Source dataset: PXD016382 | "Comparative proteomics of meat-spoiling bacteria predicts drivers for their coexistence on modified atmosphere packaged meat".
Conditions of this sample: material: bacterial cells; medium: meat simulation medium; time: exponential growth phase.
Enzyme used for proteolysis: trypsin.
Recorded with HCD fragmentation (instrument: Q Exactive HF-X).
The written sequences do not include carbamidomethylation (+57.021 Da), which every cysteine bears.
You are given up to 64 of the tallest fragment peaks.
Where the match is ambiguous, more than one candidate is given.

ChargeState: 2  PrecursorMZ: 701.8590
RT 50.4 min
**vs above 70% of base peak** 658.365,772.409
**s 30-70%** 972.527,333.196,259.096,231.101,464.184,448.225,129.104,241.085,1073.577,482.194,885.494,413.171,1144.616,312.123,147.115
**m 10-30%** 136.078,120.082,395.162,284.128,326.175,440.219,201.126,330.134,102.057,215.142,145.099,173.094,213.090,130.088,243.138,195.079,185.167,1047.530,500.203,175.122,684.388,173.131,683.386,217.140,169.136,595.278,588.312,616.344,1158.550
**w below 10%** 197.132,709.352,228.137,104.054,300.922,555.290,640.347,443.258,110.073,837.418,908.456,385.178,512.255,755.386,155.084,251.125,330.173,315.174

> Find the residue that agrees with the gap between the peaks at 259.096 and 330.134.
Subtraction gives 71.038, which matches the residue mass of alanine (A) (71.037).

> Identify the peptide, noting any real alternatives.
EEATSINPIDWK
Assignment confidence: confident
Other candidates: none

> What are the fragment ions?
mz,ion
147.115,y1
333.196,y2
448.225,y3
658.365,y5
772.409,y6
885.494,y7
972.527,y8
1073.577,y9
1144.616,y10
259.096,b2
330.134,b3
129.104,y1-H2O
130.088,y1-NH3
640.347,y5-H2O
755.386,y6-NH3
241.085,b2-H2O
312.123,b3-H2O
413.171,b4-H2O
500.203,b5-H2O
102.057,a1
231.101,a2
145.099,internal AT-CO
155.084,internal AT-H2O
173.094,internal AT
173.131,internal SI-CO
201.126,internal SI
228.137,internal IN
326.175,internal PID
440.219,internal NPID
512.255,internal PIDW

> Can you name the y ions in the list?
y1, y2, y3, y5, y6, y7, y8, y9 and y10.